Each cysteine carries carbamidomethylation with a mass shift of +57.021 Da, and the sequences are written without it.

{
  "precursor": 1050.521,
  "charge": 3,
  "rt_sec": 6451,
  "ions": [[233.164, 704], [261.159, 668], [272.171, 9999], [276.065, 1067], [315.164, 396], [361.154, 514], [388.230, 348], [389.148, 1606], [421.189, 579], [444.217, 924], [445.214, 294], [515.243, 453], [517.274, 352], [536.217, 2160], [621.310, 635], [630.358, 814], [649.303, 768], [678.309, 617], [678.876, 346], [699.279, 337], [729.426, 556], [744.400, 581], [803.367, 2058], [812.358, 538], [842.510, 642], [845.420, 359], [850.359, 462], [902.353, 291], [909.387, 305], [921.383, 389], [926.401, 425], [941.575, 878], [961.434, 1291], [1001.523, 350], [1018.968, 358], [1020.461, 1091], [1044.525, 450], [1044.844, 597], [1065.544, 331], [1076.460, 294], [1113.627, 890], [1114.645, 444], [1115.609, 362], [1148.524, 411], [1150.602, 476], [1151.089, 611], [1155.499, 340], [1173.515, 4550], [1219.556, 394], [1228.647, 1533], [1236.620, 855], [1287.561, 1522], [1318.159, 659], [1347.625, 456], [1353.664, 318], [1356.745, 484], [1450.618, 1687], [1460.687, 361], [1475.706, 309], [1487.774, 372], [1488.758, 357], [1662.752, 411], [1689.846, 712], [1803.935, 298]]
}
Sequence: KADEAYGDAVQAQISDMKDGDVLVLENVR [almost certain]
Modified residues: none
Chemical formula: C133H217N37O49S
Explained intensity: 39%
Backbone bonds with an ion: 22 of 28
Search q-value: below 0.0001
Protein's organism: Bacillus atrophaeus
Assignments: 315.164 b3; 388.230 y3; 444.217 b4; 515.243 b5; 517.274 y4; 630.358 y5; 678.309 b6; 678.876 y12^2; 729.426 y6; 744.400 y13^2; 842.510 y7; 845.420 y15^2; 850.359 b8; 921.383 b9; 941.575 y8; 961.434 b18^2; 1001.523 y18^2; 1018.968 b19^2; 1020.461 b10; 1044.525 parent-H2O^3; 1044.844 parent-NH3^3; 1065.544 y19^2; 1113.627 y10; 1148.524 b11; 1150.602 y21^2; 1219.556 b12; 1228.647 y11; 1236.620 y23^2; 1318.159 y24^2; 1347.625 b13; 1353.664 y25^2; 1356.745 y12; 1460.687 b14; 1475.706 y27^2; 1487.774 y13; 1662.752 b16; 1689.846 y15
Probable second peptide in the scan: FICDIYNPDGTPFDGDPR, charge 2, m/z 1049.96; its peaks: 261.159 b2; 272.171 y2; 421.189 b3; 536.217 b4; 649.303 b5; 803.367 y7; 812.358 b6; 926.401 b7; 1076.460 y10; 1173.515 y11; 1287.561 y12; 1450.618 y13

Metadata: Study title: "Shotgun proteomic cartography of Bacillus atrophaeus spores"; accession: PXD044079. This one is from Bacillus atrophaeus ATCC 9372. Recorded for this sample: strain: ATCC 9372; material: spores; extract: SDS-PAGE single band, trypsin digest. Enzyme: trypsin. Mass spectrometer: Q Exactive HF.